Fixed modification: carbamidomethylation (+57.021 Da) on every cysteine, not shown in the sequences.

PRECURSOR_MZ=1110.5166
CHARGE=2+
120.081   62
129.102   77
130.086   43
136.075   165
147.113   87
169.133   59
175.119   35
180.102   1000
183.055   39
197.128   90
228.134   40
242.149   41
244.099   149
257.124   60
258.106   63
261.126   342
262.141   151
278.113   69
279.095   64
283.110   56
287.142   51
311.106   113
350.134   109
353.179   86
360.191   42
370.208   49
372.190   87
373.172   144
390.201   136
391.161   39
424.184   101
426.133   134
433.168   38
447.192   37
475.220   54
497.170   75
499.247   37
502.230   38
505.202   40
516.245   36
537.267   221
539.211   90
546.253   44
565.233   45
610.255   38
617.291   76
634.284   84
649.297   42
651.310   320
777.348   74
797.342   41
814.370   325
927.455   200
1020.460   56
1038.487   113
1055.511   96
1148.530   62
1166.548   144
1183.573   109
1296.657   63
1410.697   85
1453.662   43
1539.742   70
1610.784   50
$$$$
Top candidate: LM[Oxidation]YDAAENIQQLYNFQDK
Certainty: 0.99
Other contenders: nothing close
Share of listed intensity explained: 69%
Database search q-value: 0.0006
Measured neutral mass: 2219.019 Da
Residues whose order the peaks leave open: L1-M2, Y3-D4
Peaks accounted for: b2 at 261.126, y6 at 814.370, y5 at 651.310, y4 at 537.267, y7 at 927.455, immonium Y at 136.075, y2 at 262.141, y3-NH3 at 373.172, y9-NH3 at 1166.548, y3 at 390.201, internal M[Oxidation]YD at 426.133, internal M[Oxidation]Y at 311.106, y8-NH3 at 1038.487, internal YDA at 350.134, y9 at 1183.573, y8 at 1055.511, b2-CH4SO at 197.128, b4 at 539.211, y3-H2O at 372.190, y1 at 147.113, y11 at 1410.697, y5-NH3 at 634.284, y1-H2O at 129.102, b6-CH4SO at 617.291, internal M[Oxidation]YDA at 497.170, y12 at 1539.742, internal YN at 278.113, internal YD at 279.095, internal DAA at 258.106, y10 at 1296.657, immonium F at 120.081, internal QQ at 257.124, internal M[Oxidation]Y-CO at 283.110, b4-CH4SO at 475.220, y13 at 1610.784, internal IQQ at 370.208, b5-CH4SO at 546.253, y1-NH3 at 130.086, b3-CH4SO at 360.191, y6-NH3 at 797.342, internal IQ at 242.149, internal NI at 228.134, internal NFQD at 505.202, internal FQD at 391.161, b5 at 610.255

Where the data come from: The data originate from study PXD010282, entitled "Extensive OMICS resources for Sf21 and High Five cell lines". Organisms in this study: Spodoptera frugiperda and Trichoplusia ni. Experimental condition: strain: Sf21; material: cells; extract: tryptic peptides, high pH reversed-phase prefractionated; method: MaxQuant Andromeda peak list, HCD FTMS. Protease used: trypsin. The peak lists were processed by MaxQuant, which moves fragments of known charge to their 1+ m/z.